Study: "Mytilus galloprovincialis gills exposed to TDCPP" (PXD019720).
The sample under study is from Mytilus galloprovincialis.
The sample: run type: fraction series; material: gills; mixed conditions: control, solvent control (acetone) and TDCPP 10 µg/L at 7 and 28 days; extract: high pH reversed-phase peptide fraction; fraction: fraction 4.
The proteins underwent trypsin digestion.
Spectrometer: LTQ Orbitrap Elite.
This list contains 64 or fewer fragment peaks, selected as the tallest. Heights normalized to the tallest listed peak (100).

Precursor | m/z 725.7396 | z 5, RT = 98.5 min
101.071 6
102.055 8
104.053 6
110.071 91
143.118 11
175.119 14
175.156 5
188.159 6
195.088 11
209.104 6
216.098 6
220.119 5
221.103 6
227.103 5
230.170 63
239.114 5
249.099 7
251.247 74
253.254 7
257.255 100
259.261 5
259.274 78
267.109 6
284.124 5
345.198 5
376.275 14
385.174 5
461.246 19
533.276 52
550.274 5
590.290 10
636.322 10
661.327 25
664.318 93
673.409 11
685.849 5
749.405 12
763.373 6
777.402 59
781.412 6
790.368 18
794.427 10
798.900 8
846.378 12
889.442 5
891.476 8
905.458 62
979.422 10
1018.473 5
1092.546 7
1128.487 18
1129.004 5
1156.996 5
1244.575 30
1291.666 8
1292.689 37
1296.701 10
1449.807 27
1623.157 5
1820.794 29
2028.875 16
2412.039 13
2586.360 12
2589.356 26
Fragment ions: 175.119 (y1 +R) | 461.246 (y4 +ATN) | 590.290 (y5 +E) | 661.327 (y6 +A) | 790.368 (y7 +E) | 889.442 (y8 +V) | 1018.473 (y9 +E) | 1244.575 (y11 +PE) | 846.378 (y14(2+) +MC[+57.0215]R) | 1820.794 (y15 +E) | 979.422 (y16(2+) +H) | 2028.875 (y17 +A) | 533.276 (b3 +[+229.1629]-SSE) | 664.318 (b4 +M) | 777.402 (b5 +I) | 905.458 (b6 +Q) | 550.274 (b8(2+) +HG) | 685.849 (b11(2+) +ITG) | 798.900 (b13(2+) +PE) | 636.322 (a4) | 749.405 (a5) | 195.088 (int HG) | 209.104 (int AH) | 216.098 (int TN) | 227.103 (int PE) | 239.114 (int HE-28) | 249.099 (int HE-18) | 267.109 (int HE) | 284.124 (int GPE) | 385.174 (int TGPE) | 101.071 (immonium Q) | 102.055 (immonium E) | 104.053 (immonium M) | 110.071 (immonium H) | 230.170 (intact tag)
Interpretation: [+229.1629]-SSEMIQHGITGPEAHEMC[+57.0215]RPEEVEAEATNR - 99%
Molecular formula: C145[13C]4H239N44[15N]O54S3
Theoretical neutral mass: 3623.6606 Da
Error: +0.3 ppm
Bond coverage: 18 of 29
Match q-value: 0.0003
From protein: dihydropyrimidinase (MGAL_10B083983, A0A8B6H9E3)
Species: Mytilus galloprovincialis